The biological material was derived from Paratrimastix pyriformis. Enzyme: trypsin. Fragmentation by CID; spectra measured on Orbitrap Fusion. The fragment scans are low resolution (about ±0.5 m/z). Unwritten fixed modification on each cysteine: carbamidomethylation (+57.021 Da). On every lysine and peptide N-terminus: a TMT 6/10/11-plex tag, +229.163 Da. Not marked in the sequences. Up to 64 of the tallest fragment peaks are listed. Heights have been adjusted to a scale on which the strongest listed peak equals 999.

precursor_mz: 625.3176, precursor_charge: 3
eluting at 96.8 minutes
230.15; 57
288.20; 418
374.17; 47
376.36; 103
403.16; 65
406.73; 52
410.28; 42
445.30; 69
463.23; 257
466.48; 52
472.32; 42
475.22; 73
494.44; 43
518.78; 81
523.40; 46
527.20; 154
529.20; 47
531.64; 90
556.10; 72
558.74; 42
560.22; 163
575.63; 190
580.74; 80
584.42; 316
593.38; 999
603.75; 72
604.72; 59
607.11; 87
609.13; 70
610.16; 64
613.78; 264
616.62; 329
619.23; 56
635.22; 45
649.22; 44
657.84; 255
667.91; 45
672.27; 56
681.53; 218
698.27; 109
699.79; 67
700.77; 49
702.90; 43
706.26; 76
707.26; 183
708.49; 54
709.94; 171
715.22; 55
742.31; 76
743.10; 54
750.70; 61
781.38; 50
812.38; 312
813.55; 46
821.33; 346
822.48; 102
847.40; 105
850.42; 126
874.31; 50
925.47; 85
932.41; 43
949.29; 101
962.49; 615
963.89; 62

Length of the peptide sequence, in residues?
A total of 14 residues.

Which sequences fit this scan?
YYAANLQNFDAQAR - near certain

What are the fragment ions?
374.17 -> y3 | 445.30 -> y4 | 463.23 -> b6²⁺ | 475.22 -> y8²⁺ | 527.20 -> b7²⁺ | 531.64 -> y9²⁺ | 560.22 -> y5 | 584.42 -> b8²⁺ | 657.84 -> b9²⁺ | 698.27 -> b4 | 707.26 -> y6 | 812.38 -> b5 | 813.55 -> b5 iso1 | 821.33 -> y7 | 822.48 -> y7 iso1 | 850.42 -> b13²⁺ | 925.47 -> b6 | 932.41 -> y8-NH3 | 949.29 -> y8

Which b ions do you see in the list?
b4, b5, b6, b7, b8, b9 and b13.

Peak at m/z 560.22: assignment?
m/z 560.22 is identified as y5, representing the last 5 residues (DAQAR), charge 1+.